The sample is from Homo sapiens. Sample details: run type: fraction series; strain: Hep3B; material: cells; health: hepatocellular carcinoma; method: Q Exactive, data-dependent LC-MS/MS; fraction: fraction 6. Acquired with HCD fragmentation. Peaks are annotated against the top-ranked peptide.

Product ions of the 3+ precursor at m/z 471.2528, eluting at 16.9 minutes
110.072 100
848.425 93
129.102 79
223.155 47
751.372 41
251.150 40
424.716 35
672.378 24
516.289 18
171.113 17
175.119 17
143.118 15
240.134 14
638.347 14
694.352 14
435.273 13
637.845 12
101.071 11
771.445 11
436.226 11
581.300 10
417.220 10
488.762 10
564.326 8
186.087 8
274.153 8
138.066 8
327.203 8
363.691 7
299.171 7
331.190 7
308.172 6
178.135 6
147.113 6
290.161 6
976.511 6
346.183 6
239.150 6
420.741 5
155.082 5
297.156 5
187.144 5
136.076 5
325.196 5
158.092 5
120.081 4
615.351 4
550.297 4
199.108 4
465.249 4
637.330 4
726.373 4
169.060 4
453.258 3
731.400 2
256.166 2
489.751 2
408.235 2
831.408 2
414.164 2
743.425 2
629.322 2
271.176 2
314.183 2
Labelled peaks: imm. Q = 101.071 | imm. H = 110.072 | imm. F = 120.081 | int LG-CO = 143.118 | int PG = 155.082 | y1-NH3 = 158.092 | int LG = 171.113 | y1 = 175.119 | int GQ = 186.087 | a2 = 223.155 | b2 = 251.150 | y2-NH3 = 271.176 | b5-NH3++ = 274.153 | b3-H2O = 290.161 | int LGQ = 299.171 | b3 = 308.172 | int GQK = 314.183 | b6++ = 331.190 | a4 = 408.235 | int PGGSD = 414.164 | y8++ = 424.716 | y3 = 435.273 | b4 = 436.226 | p-H2O+++ = 465.249 | y9++ = 488.762 | y4 = 550.297 | b5 = 564.326 | y11++ = 581.300 | y5 = 637.330 | y12++ = 637.845 | y12++ isotope = 638.347 | y6 = 694.352 | y7 = 751.372 | y8 = 848.425 | y9 = 976.511
Top candidate: HLGQKPGGSDFLR [0.99]
Calculated mass: 1410.7368 Da | Explained intensity: 70% | Cleavages seen: 11 of 12 | Source protein: cAMP-regulated phosphoprotein 19 (ARPP19, P56211) | Residues: 38-50 | Neutral mass: 1410.737 Da | Order not fixed by the main ion series: F11-L12